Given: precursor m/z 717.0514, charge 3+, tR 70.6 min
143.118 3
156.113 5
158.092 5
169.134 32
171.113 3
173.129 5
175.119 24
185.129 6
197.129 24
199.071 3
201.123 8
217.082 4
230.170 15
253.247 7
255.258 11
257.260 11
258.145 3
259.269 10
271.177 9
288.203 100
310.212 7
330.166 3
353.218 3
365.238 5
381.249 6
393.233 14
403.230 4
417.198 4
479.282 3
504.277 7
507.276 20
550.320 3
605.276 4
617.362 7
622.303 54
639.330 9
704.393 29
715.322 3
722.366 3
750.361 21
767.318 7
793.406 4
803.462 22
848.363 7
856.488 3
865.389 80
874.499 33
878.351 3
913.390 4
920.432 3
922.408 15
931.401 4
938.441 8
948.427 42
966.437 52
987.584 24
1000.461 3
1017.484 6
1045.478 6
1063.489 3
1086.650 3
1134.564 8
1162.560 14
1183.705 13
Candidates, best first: {"(tmt)-YNDQDTPVIAVSLTDIR": "99%"}
Formula: C91[13C]4H154N23[15N]O32
Calculated mass: 2148.1266 Da
Measured neutral mass: 2148.132 Da
Termini: one end was not made by the enzyme
Residues whose order the peaks leave open: none
Ions assigned: [(288.203, "y2"), (865.389, "b5"), (622.303, "b3"), (966.437, "b6"), (948.427, "b6-H2O"), (874.499, "y8"), (169.134, "int PV-CO"), (704.393, "y6"), (987.584, "y9"), (175.119, "y1"), (197.129, "int PV"), (803.462, "y7"), (750.361, "b4"), (507.276, "b2"), (230.170, "cleaved tag"), (1162.560, "b8"), (393.233, "b1"), (1183.705, "y11"), (271.177, "y2-NH3"), (201.123, "int SL"), (1134.564, "a8"), (938.441, "a6"), (310.212, "int PVI"), (848.363, "b5-NH3"), (504.277, "y4"), (617.362, "y5"), (185.129, "int IA"), (1045.478, "b7-H2O"), (381.249, "int PVIA"), (158.092, "y1-NH3"), (365.238, "a1"), (173.129, "int SL-CO"), (217.082, "int DT"), (403.230, "y3"), (417.198, "int SLTD"), (605.276, "b3-NH3"), (722.366, "a4"), (258.145, "int AVS"), (1086.650, "y10"), (1063.489, "b7"), (330.166, "int LTD"), (171.113, "int AV"), (199.071, "int DT-H2O"), (479.282, "a2"), (856.488, "y8-H2O"), (143.118, "int AV-CO")]

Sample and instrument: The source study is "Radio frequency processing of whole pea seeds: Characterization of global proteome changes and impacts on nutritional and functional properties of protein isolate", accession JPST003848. The sample analysed here came from Lathyrus oleraceus subsp. oleraceus. Experimental condition: material: seed protein isolate. The digesting enzyme was trypsin. Acquired on Q Exactive.